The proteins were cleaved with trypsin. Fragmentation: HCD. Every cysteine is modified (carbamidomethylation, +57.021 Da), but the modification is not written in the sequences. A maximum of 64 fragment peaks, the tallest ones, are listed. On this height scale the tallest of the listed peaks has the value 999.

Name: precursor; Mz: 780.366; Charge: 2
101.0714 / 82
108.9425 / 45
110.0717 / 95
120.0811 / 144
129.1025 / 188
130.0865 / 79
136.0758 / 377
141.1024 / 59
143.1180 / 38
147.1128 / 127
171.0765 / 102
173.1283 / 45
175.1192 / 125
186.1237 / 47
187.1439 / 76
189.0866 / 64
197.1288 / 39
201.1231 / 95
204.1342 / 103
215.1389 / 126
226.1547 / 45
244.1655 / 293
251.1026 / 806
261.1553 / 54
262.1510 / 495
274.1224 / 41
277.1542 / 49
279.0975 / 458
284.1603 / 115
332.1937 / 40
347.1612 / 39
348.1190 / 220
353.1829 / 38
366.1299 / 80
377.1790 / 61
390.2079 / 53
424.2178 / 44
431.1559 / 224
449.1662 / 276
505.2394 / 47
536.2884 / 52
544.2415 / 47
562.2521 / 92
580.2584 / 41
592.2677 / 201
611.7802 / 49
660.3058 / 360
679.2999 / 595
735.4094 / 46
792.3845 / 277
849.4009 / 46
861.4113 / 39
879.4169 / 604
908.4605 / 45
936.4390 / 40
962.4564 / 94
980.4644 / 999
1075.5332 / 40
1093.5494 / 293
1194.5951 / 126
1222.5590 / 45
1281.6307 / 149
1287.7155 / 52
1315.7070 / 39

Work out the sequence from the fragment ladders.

The precursor m/z of 780.366 at charge 2+ translates to a neutral mass of 1558.717 Da.

The y ions, taken from the C-terminus, build up from water plus a proton (19.018):
y1 175.1192: +156.1014 = R
y2 262.1510: +87.0318 = S
y3 377.1790: +115.0280 = D
y4 505.2394: +128.0604 = Q
y5 592.2677: +87.0283 = S
y6 679.2999: +87.0322 = S
y7 792.3845: +113.0846 = L/I
y8 879.4169: +87.0324 = S
y9 980.4644: +101.0475 = T
y10 1093.5494: +113.0850 = L/I
y11 1194.5951: +101.0457 = T
y12 1281.6307: +87.0356 = S
From the last y ion up to MH+: 278.09 = possibly D + Y, or F + M, or M + M(+15.99) (order not shown)

b series, read from the N-terminus, starting from a proton (1.007):
b2 279.0975: +278.0902 = possibly D + Y, or F + M, or M + M(+15.99) (order not shown)
b3 366.1299: +87.0324 = S
b5 580.2584: +214.1285 = possibly L/I + T (order not shown)

These singly charged ions give only part of the sequence: (278.0902 Da)STLTSLSSQDSR. Any L could be I.

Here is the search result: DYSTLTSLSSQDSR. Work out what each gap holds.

DY accounts for the 278.0902 gap (calc. 278.090).
The whole peptide comes to 1558.711 Da, against 1558.717 measured.

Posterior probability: 99%
Identified fragments:
101.0714: imm Q
136.0758: imm Y
171.0765: internal ST-H2O
173.1283: internal SL-CO
175.1192: y1
187.1439: internal TL-CO
189.0866: internal ST
197.1288: internal TL-H2O
201.1231: internal SL
215.1389: internal TL
251.1026: a2
262.1510: y2
279.0975: b2
348.1190: b3-H2O
366.1299: b3
377.1790: y3
449.1662: b4-H2O
505.2394: y4
562.2521: b5-H2O
580.2584: b5
592.2677: y5
679.2999: y6
792.3845: y7
861.4113: y8-H2O
879.4169: y8
962.4564: y9-H2O
980.4644: y9
1075.5332: y10-H2O
1093.5494: y10
1194.5951: y11
1281.6307: y12